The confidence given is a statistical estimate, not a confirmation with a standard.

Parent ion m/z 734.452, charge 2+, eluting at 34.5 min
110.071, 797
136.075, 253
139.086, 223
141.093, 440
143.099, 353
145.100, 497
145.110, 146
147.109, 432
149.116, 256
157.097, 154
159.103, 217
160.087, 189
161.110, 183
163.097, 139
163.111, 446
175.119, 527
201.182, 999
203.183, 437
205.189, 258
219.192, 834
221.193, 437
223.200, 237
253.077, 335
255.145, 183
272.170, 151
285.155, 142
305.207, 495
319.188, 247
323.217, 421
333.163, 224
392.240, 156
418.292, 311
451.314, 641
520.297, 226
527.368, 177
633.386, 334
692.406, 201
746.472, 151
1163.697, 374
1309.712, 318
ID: (itraq8)-SQLIEAAK(itraq8)
Estimated confidence: low
Neutral mass: 1466.889 Da
Fragment ions: [(451.314, "y1"), (392.240, "b1"), (520.297, "b2"), (633.386, "b3"), (746.472, "b4")]

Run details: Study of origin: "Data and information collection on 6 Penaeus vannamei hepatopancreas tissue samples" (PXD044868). This one is from Penaeus vannamei. Experimental condition: material: hepatopancreas; treatment: white spot syndrome virus infection; time: 12 h post infection. Cleavage enzyme: trypsin. Recorded on Q Exactive HF.